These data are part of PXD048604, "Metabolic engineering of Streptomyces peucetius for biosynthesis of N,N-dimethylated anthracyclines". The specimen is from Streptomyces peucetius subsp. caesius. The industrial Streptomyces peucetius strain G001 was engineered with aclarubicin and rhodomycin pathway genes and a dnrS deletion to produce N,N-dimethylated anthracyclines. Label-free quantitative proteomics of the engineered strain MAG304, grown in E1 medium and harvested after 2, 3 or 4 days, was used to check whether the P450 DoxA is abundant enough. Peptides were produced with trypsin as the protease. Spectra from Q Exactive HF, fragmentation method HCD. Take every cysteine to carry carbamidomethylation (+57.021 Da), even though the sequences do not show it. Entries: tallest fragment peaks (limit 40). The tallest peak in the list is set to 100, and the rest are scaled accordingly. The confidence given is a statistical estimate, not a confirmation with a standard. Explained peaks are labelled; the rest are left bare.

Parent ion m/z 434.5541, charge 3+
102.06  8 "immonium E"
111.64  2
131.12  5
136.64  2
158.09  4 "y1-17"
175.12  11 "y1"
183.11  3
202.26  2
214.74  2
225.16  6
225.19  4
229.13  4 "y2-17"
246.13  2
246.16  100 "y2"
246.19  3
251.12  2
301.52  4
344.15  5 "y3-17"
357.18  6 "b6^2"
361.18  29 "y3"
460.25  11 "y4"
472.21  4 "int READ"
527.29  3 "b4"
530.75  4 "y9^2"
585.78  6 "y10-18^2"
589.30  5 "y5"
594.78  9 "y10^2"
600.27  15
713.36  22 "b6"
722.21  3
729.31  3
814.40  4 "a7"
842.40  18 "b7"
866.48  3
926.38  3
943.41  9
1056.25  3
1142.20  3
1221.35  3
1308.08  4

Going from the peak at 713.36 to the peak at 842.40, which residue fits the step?
For a gap of 129.04, the match is glutamate (E), with residue mass 129.04.

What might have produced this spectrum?
#1 IQREADEVN[Deamidated]AR, probability 0.99

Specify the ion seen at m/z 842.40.
m/z 842.40 is assigned as b7, that is, the first 7 residues (IQREADE), charge 1+.

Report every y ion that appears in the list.
y1, y2, y3, y4, y5, y9 and y10.

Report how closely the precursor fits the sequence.
The theoretical value, m/z 434.5530, yields a relative error of +2.6 ppm.